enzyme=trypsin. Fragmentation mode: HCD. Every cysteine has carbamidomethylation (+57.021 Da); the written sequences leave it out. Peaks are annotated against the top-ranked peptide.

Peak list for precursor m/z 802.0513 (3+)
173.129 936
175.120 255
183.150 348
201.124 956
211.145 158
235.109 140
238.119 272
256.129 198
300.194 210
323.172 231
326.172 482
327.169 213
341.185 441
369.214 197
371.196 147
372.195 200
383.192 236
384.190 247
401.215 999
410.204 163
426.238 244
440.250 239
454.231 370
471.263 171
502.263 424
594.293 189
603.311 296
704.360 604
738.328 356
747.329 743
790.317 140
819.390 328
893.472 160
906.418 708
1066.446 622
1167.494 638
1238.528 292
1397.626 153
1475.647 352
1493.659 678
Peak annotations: {"175.120": "y1 +R", "401.215": "y3 +PE", "502.263": "y4 +T", "603.311": "y5 +T", "704.360": "y6 +T", "819.390": "y7 +D", "906.418": "y8 +S", "1066.446": "y9 +C", "1167.494": "y10 +T", "1238.528": "y11 +A", "1493.659": "y14 +PGT", "747.329": "y14^2+", "201.124": "b2 +TV", "300.194": "b3 +V", "384.190": "y3-NH3", "1475.647": "y14-H2O", "738.328": "y14-H2O^2+", "369.214": "b4-H2O", "440.250": "b5-H2O", "893.472": "b10-H2O", "173.129": "a2", "183.150": "int. PI-CO", "211.145": "int. PI", "238.119": "int. SAP-H2O", "256.129": "int. SAP", "326.172": "int. PID", "327.169": "int. APGT", "383.192": "int. PIDG", "454.231": "int. PIDGA"}
Best hit: TVVSAPIDGAPGTATCSDTTTPER, probability 99%
Modified residues: only the fixed ones
Formula: C98H162N28O40S
Error: +4.0 ppm
Explained intensity: 85%